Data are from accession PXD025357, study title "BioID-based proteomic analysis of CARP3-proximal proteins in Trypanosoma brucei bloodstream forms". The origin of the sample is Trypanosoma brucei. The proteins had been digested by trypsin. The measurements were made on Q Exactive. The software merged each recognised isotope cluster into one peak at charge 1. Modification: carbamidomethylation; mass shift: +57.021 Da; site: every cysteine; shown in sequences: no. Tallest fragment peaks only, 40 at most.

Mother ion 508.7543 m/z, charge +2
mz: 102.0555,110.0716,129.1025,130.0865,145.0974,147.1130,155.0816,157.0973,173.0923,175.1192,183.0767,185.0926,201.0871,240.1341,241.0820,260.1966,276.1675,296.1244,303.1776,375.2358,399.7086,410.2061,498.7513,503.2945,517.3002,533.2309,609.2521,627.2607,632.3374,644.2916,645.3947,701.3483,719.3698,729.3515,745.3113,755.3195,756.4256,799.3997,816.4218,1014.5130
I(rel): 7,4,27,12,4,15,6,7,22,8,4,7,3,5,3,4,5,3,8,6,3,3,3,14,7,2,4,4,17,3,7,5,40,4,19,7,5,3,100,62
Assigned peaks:
| m/z | ion |
|---|---|
| 175.12 | y1 +R |
| 276.17 | y2 +T |
| 375.24 | y3 +V |
| 503.29 | y4 +Q |
| 632.34 | y5 +E |
| 719.37 | y6 +S |
| 816.42 | y7 +P |
| 201.09 | b2 +EA |
| 799.40 | y7-NH3 |
| 399.71 | y7-H2O^2 |
| 183.08 | b2-H2O |
| 102.06 | a1 |
| 173.09 | a2 |
| 157.10 | int PS-CO |
| 185.09 | int PS |
ID: EAPSEQVTR
Match probability: 99%
PTMs: none
Molecular formula: C41H69N13O17
Theoretical neutral mass: 1015.4934 Da
Mass error: +0.6 ppm
Cleavages seen: 7 of 8
Protein match: RRM domain-containing protein (Tb03.27F10.290, Q57WY6)
Organism: Trypanosoma brucei
Precursor neutral mass: 1015.494 Da